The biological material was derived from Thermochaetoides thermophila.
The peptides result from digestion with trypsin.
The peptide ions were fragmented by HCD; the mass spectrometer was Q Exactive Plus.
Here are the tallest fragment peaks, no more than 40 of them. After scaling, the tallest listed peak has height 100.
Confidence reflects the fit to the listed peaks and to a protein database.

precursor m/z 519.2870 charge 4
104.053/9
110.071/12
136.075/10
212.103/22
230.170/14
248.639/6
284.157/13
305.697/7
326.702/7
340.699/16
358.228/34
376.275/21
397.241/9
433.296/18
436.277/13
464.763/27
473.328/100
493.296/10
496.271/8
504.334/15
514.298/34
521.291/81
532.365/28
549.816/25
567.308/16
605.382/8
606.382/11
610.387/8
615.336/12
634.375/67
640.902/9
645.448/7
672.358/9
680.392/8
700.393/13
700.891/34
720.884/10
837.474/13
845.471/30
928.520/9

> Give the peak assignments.
y_1 = 376.275; y_2 = 473.328; y_3 = 610.387; y_3++ = 305.697; y_6 = 928.520; y_6++ = 464.763; y_7++ = 514.298; y_8++ = 549.816; y_9++ = 615.336; y_10++ = 672.358; y_11++ = 720.884; b_1 = 358.228; b_2 = 521.291; b_3 = 634.375; b_5 = 845.471; a_2 = 493.296; a_3 = 606.382; int(PN) = 212.103; Imm-M = 104.053; Imm-H = 110.071; Imm-Y = 136.075; tag ion = 230.170

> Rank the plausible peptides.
{"[TMT6plex]-QYLPNMAVGFNHPK[TMT6plex]": "99%"}

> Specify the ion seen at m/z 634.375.
m/z 634.375 is labelled b_3, which refers to the first 3 residues (QYL), charge 1+.

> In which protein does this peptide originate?
Spermidine synthase-like protein (CTHT_0062570, G0SE62, Chaetomium thermophilum), residues 131 to 144.

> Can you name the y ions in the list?
y1, y2, y3, y6, y7, y8, y9, y10 and y11.

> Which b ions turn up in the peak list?
b1, b2, b3 and b5.